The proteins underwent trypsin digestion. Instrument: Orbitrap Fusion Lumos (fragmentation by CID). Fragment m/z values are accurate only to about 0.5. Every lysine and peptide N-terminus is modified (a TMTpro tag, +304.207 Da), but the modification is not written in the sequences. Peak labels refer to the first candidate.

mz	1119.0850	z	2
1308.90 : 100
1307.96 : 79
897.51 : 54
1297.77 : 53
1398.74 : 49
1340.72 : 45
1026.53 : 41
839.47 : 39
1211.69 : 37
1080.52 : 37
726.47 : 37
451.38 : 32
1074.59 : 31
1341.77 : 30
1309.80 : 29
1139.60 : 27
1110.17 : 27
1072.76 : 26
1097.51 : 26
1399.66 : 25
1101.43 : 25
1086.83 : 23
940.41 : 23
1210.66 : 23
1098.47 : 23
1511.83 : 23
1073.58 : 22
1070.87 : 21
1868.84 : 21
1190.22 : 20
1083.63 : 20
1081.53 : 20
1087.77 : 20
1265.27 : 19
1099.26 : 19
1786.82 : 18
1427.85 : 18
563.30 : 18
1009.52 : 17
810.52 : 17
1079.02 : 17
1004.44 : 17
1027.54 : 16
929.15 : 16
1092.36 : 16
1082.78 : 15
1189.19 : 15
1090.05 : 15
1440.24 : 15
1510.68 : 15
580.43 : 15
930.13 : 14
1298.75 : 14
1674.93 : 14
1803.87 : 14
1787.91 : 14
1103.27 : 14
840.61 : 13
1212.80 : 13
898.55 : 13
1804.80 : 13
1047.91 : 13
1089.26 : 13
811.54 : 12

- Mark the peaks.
  451.38 y1 | 563.30 b2 | 580.43 y2 | 726.47 b3 | 810.52 y4 | 839.47 b4 | 840.61 b4 isotope | 897.51 y5 | 898.55 y5 isotope | 940.41 b5 | 1009.52 b6-H2O or y6-NH3 | 1026.53 y6 | 1027.54 b6 | 1080.52 b7-H2O | 1081.53 b7-H2O isotope | 1110.17 prec-H2O++ | 1139.60 y7 | 1210.66 y8 | 1211.69 b8 | 1212.80 b8 isotope | 1297.77 y9 | 1298.75 y9 isotope | 1340.72 b9 | 1341.77 b9 isotope | 1398.74 y10 | 1399.66 y10 isotope | 1427.85 b10 | 1510.68 b11-H2O | 1511.83 y11 | 1674.93 y12 | 1786.82 b13 | 1787.91 b13 isotope | 1803.87 y13 | 1804.80 y13 isotope

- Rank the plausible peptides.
  EEYITSALESTEEK
Reliability: 0.99
Competing matches: -

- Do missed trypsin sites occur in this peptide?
  It has none.

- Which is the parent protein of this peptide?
  Kinesin-like protein KIF11 (KIF11, P52732), residues 478 to 491.

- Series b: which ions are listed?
  b2, b3, b4, b5, b6, b8, b9, b10 and b13.

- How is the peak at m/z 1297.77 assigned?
  The ion y9 gives the peak at m/z 1297.77; it corresponds to the last 9 residues (SALESTEEK), charge 1+.